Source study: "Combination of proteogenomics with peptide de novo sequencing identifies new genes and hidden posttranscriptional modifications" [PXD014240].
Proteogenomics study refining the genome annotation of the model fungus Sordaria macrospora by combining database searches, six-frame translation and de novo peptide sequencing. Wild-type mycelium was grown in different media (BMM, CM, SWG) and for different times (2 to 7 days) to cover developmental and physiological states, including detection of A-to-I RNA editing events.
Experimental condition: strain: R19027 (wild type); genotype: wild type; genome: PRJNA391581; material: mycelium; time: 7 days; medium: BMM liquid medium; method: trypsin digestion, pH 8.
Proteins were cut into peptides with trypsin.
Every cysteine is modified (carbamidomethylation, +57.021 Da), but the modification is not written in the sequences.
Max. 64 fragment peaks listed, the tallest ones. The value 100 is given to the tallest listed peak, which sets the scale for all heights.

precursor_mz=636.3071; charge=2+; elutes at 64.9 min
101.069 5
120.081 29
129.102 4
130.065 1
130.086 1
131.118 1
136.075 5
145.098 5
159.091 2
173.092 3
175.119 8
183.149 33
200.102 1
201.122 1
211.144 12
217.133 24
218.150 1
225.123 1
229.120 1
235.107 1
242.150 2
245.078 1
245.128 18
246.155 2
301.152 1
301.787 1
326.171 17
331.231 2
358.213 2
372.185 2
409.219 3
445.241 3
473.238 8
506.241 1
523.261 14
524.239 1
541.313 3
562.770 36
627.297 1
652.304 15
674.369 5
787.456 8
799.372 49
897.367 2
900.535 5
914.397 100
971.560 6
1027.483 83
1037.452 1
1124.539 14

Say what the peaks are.
- immonium F, 120.081
- immonium Y, 136.075
- y1+, 175.119
- int PL-CO, 183.149
- int LD-CO, 201.122
- int PL, 211.144
- a2+, 217.133
- int LD, 229.120
- int YA, 235.107
- b2+, 245.128
- y2+, 246.155
- int PLD, 326.171
- b3+, 358.213
- y3+, 409.219
- a4+, 445.241
- b4+, 473.238
- y4+, 523.261
- y9++, 562.770
- p-H2O++, 627.297
- y5+, 652.304
- y6+, 799.372
- y7-NH3+, 897.367
- y7+, 914.397
- y8+, 1027.483
- y9+, 1124.539

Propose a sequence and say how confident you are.
FPLDFENYAR 99%